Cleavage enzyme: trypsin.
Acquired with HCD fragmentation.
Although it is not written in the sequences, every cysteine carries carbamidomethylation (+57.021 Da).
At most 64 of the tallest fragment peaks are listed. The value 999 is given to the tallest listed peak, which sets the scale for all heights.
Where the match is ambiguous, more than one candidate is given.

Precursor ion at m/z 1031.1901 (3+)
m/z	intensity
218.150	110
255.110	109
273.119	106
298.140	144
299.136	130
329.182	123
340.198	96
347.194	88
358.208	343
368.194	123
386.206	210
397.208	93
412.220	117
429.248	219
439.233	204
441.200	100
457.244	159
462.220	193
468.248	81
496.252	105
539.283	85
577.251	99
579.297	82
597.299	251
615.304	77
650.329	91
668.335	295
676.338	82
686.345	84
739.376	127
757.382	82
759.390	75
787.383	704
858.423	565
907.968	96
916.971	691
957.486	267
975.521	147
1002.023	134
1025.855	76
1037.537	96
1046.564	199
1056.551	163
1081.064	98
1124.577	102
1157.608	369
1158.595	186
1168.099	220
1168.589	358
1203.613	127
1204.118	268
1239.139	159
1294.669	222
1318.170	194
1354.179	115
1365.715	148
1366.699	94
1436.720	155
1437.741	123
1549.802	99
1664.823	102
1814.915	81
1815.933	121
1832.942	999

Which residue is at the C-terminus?
Lysine, written K.

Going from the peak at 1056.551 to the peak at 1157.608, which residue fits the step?
Measured gap 101.057 versus residue mass 101.048: a match to threonine (T).

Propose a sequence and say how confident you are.
AGSGLAGTAASSSAGIPAEVAAHTVVAPLDDEAK (high, 99%)

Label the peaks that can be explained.
| m/z | ion |
|---|---|
| 218.15 | y(2) |
| 347.19 | y(3) |
| 462.22 | y(4) |
| 577.25 | y(5) |
| 787.38 | y(7) |
| 858.42 | y(8) |
| 957.49 | y(9) |
| 1056.55 | y(10) |
| 1157.61 | y(11) |
| 579.30 | y(11) 2+ |
| 1294.67 | y(12) |
| 1365.72 | y(13) |
| 1436.72 | y(14) |
| 1664.82 | y(16) |
| 1832.94 | y(18) |
| 916.97 | y(18) 2+ |
| 1002.02 | y(20) 2+ |
| 1037.54 | y(21) 2+ |
| 1081.06 | y(22) 2+ |
| 1124.58 | y(23) 2+ |
| 1168.10 | y(24) 2+ |
| 1203.61 | y(25) 2+ |
| 1239.14 | y(26) 2+ |
| 1318.17 | y(28) 2+ |
| 273.12 | b(4) |
| 386.21 | b(5) |
| 457.24 | b(6) |
| 615.30 | b(8) |
| 686.35 | b(9) |
| 757.38 | b(10) |
| 329.18 | y(3)-H2O |
| 759.39 | y(15)-H2O 2+ |
| 1814.92 | y(18)-H2O |
| 1815.93 | y(18)-NH3 |
| 907.97 | y(18)-H2O 2+ |
| 255.11 | b(4)-H2O |
| 368.19 | b(5)-H2O |
| 439.23 | b(6)-H2O |
| 496.25 | b(7)-H2O |
| 597.30 | b(8)-H2O |
| 668.34 | b(9)-H2O |
| 739.38 | b(10)-H2O |
| 358.21 | a(5) |
| 429.25 | a(6) |
| 298.14 | int. PAE |
| 397.21 | int. PAEV |
| 441.20 | int. PLDD |
| 468.25 | int. PAEVA |
| 539.28 | int. PAEVAA |
| 1204.12 | y(25) 2+ 13C |

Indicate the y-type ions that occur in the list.
y2, y3, y4, y5, y7, y8, y9, y10, y11, y12, y13, y14, y16, y18, y20, y21, y22, y23, y24, y25, y26 and y28.